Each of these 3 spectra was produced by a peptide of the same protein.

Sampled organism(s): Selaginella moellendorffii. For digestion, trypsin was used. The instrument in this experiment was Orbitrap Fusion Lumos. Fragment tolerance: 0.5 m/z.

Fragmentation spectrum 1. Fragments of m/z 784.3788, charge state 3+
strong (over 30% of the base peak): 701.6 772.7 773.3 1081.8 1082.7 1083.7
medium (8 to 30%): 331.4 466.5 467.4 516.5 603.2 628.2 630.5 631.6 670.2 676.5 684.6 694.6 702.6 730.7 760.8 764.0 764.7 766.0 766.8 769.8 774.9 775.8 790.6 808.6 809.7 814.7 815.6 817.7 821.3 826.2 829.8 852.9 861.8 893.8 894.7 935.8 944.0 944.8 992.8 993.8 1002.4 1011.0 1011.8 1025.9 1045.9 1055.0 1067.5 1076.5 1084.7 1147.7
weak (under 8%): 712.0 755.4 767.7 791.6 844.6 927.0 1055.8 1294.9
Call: AETYTQNPELFNELANGQSPK (99%)
Ions assigned:
331.4: y(3)
516.5: y(5)
630.5: y(6)
701.6: y(7)
814.7: y(8)
603.2: y(11)(2+)
772.7: y(14)(2+)
829.8: y(15)(2+)
893.8: y(16)(2+)
1025.9: y(18)(2+)
1076.5: y(19)(2+)
694.6: b(6)
808.6: b(7)
1147.7: b(10)
1294.9: b(11)
769.8: b(13)(2+)
826.2: b(14)(2+)
861.8: b(15)(2+)
1055.0: b(19)(2+)
684.6: y(7)-17
676.5: b(6)-18
790.6: b(7)-18
1002.4: b(18)-18(2+)
631.6: y(6) isotope
702.6: y(7) isotope
809.7: b(7) isotope
815.6: y(8) isotope

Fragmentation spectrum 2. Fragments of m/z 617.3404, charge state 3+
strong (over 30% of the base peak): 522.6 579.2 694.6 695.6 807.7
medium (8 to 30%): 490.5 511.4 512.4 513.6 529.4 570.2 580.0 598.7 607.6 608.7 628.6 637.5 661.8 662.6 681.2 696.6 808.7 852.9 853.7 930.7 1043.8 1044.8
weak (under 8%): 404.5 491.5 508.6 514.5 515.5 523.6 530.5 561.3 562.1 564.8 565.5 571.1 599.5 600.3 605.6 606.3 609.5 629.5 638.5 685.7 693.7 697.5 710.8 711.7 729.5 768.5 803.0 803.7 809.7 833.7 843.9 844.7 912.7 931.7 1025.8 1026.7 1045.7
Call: ESVNVSLSNLLGFPFVK (99%)
Ions assigned:
490.5: y(4)
637.5: y(5)
694.6: y(6)
807.7: y(7)
661.8: y(12)(2+)
529.4: b(5)
930.7: b(9)
1043.8: b(10)
522.6: b(10)(2+)
579.2: b(11)(2+)
607.6: b(12)(2+)
681.2: b(13)(2+)
852.9: b(16)(2+)
511.4: b(5)-18
599.5: b(6)-17
513.6: b(10)-18(2+)
570.2: b(11)-18(2+)
598.7: b(12)-18(2+)
491.5: y(4) isotope
530.5: b(5) isotope
638.5: y(5) isotope
695.6: y(6) isotope
808.7: y(7) isotope
931.7: b(9) isotope
1044.8: b(10) isotope

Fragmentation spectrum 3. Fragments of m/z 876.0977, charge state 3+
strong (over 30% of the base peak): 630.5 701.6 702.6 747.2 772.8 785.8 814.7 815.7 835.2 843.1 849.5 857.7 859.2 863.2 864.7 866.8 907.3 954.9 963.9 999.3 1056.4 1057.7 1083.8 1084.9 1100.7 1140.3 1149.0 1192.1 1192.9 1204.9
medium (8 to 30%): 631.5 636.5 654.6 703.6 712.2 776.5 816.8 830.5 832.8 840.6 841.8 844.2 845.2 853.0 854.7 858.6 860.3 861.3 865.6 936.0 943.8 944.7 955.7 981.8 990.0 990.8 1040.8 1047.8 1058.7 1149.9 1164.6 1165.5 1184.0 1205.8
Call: FKAETYTQNPELFNELANGQSPK (99%)
Ions assigned:
630.5: y(6)
701.6: y(7)
814.7: y(8)
943.8: y(9)
1057.7: y(10)
1204.9: y(11)
772.8: y(14)(2+)
1083.8: b(9)
712.2: b(12)(2+)
785.8: b(13)(2+)
907.3: b(15)(2+)
963.9: b(16)(2+)
999.3: b(17)(2+)
1056.4: b(18)(2+)
1084.9: b(19)(2+)
1149.0: b(20)(2+)
1192.1: b(21)(2+)
776.5: b(13)-18(2+)
631.5: y(6) isotope
702.6: y(7) isotope
815.7: y(8) isotope
1058.7: y(10) isotope
1205.8: y(11) isotope

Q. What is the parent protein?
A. Carbonic anhydrase (SELMODRAFT_95906, D8RL10).

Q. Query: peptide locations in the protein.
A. FKAETYTQNPELFNELANGQSPK (20-42), AETYTQNPELFNELANGQSPK (22-42), ESVNVSLSNLLGFPFVK (164-180).

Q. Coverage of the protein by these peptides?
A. The peptides include 40 of the 219 residues of the protein (18%).